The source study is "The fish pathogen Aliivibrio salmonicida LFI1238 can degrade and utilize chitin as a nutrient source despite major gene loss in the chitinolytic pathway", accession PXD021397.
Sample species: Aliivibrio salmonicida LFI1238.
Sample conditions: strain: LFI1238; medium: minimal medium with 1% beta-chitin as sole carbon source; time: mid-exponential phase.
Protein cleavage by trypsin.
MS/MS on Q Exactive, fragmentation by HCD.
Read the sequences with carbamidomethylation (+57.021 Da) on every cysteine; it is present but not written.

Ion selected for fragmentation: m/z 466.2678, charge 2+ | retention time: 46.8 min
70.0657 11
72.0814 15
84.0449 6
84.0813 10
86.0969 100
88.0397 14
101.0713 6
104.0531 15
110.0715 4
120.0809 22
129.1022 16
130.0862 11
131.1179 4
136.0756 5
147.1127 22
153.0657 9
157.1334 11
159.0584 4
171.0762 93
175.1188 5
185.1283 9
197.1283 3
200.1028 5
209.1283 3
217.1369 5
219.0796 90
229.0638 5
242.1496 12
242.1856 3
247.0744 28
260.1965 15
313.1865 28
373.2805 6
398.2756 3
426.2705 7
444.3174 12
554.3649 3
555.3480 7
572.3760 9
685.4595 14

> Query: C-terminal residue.
It is lysine (K).

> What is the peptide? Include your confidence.
DMLQALLK - 0.99

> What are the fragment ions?
86.0969 -> immonium L/I, 219.0796 -> a2, 313.1865 -> int LQA, 247.0744 -> b2, 147.1127 -> y1, 129.1022 -> y1-H2O, 260.1965 -> y2, 104.0531 -> immonium M, 88.0397 -> a1, 685.4595 -> y6, 242.1496 -> int LQ, 444.3174 -> y4, 157.1334 -> int AL-CO, 130.0862 -> y1-NH3, 84.0813 -> immonium K-NH3, 572.3760 -> y5, 185.1283 -> int AL, 555.3480 -> y5-NH3, 426.2705 -> int LQAL, 84.0449 -> immonium Q-NH3, 373.2805 -> y3, 101.0713 -> immonium Q, 229.0638 -> b2-H2O, 200.1028 -> int QA, 242.1856 -> y2-H2O

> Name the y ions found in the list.
y1, y2, y3, y4, y5 and y6.

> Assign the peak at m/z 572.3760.
The peak at m/z 572.3760 comes from y5, that is, the last 5 residues (QALLK), charge 1+.

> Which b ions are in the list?
b2.